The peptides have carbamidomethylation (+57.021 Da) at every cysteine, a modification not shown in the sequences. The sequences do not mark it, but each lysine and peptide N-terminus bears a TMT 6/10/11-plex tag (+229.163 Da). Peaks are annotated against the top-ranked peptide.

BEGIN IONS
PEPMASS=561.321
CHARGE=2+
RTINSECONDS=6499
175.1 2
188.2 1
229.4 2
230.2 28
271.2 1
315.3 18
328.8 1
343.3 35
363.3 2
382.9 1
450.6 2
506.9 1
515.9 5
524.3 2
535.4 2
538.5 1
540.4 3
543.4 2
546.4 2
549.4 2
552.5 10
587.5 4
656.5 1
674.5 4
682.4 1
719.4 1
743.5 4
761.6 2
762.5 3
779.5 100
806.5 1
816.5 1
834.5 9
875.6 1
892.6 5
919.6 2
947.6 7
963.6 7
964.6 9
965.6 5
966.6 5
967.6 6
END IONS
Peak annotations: 175.1 [y1], 535.4 [y4], 779.5 [y6], 343.3 [b1], 587.5 [b3], 674.5 [b4], 834.5 [b5], 947.6 [b6], 762.5 [y6-NH3], 656.5 [b4-H2O], 315.3 [a1], 552.5 [precursor-H2O^2]
Top hit: LPFSCLR
ID confidence: firm, 99%
Modifications: only the fixed ones | Chemical formula: C48[13C]4H85N12[15N]O12S | Theoretical neutral mass: 1120.6266 Da | Matched intensity: 65% | Bonds covered: 5 of 6 | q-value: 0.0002 | Source protein: Rab3 GTPase-activating protein non-catalytic subunit (RAB3GAP2, Q9H2M9) | Order not fixed by the main ion series: P2-F3

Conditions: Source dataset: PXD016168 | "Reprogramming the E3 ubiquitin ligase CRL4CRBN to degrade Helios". The origin of the sample is Homo sapiens. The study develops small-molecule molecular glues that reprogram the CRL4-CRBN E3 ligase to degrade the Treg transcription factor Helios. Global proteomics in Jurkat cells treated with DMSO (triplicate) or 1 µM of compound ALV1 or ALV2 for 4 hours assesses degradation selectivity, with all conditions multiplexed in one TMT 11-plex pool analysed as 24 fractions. Recorded for this sample: run type: fraction series; strain: Jurkat; material: cells; health: T-cell acute lymphoblastic leukemia cell line; time: 4 hours; tmt channels: vehicle (DMSO) x3, ALV1 1 µM, ALV2 1 µM; fraction: 16. Digested with trypsin. For these measurements the instrument was Orbitrap Fusion Lumos and fragmentation was done by CID. Low-resolution MS/MS; allow 0.5 m/z on fragment masses.